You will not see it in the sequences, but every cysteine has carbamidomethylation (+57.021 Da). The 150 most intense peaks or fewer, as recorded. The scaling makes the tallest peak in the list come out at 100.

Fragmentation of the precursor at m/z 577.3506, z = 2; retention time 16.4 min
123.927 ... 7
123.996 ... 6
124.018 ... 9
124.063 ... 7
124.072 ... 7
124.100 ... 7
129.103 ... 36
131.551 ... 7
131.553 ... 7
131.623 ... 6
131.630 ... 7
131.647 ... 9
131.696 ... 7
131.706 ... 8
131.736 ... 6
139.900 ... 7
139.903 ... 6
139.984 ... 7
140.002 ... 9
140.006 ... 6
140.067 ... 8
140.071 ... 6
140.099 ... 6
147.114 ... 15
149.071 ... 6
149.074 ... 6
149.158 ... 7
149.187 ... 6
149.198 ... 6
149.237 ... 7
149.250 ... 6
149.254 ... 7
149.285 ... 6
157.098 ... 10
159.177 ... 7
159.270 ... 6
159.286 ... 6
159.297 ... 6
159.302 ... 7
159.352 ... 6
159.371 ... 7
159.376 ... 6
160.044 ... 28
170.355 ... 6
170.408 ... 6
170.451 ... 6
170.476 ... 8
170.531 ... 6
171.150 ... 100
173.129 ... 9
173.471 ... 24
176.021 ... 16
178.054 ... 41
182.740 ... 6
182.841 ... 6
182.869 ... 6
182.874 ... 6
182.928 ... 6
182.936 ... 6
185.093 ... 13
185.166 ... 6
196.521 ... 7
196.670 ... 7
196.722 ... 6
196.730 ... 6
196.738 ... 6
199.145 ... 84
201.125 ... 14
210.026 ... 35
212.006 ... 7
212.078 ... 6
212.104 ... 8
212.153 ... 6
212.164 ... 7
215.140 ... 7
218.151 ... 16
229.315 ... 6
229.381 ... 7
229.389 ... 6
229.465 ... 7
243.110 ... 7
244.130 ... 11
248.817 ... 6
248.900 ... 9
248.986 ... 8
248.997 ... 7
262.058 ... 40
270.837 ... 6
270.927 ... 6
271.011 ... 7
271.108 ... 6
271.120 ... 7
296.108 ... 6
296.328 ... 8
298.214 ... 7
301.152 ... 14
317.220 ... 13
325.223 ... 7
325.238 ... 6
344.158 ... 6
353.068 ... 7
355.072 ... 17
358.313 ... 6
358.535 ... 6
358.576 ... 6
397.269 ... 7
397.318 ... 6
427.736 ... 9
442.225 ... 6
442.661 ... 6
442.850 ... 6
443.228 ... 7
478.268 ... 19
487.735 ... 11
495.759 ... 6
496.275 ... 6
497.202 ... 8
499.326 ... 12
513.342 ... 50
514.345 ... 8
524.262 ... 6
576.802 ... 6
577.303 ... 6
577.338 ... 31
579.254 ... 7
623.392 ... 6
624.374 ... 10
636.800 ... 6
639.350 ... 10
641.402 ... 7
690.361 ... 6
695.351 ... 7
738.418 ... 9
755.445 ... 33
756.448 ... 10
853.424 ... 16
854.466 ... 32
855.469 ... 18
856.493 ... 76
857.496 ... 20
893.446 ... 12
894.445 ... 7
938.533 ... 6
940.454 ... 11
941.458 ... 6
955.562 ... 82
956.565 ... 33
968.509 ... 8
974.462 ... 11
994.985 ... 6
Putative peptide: VVVTNQPVVAK, secure
PTMs: none; Calculated mass: 1152.6867 Da; Share of listed intensity explained: 37%; Cleavages seen: 9 of 10; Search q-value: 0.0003; Source protein: Putative mannose-1-phosphate guanylyltransferase (KsCSTR_34960, Q1Q6W7); Organism: Kuenenia stuttgartiensis; Order not shown by the fragments: none
Fragment matches: 129.103 [y1-H2O], 147.114 [y1], 171.150 [a2], 199.145 [b2], 201.125 [y2-NH3], 218.151 [y2], 298.214 [b3], 317.220 [y3], 344.158 [int TNQ], 443.228 [int VTNQ], 496.275 [b5-NH3], 513.342 [y5], 514.345 [y5 isotope], 624.374 [y6-NH3], 641.402 [y6], 738.418 [b7], 755.445 [y7], 756.448 [y7 isotope], 856.493 [y8], 857.496 [y8 isotope], 938.533 [y9-NH3], 955.562 [y9], 956.565 [y9 isotope]

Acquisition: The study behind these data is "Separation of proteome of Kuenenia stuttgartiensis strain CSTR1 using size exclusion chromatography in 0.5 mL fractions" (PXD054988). The sample comes from Candidatus Kuenenia stuttgartensis. Sample conditions: run type: fraction series; strain: CSTR1; material: cell extract; extract: size exclusion fraction F17 (0.5 mL); fraction: F17. Proteins were digested with trypsin. Spectra were recorded on Orbitrap Fusion using HCD fragmentation.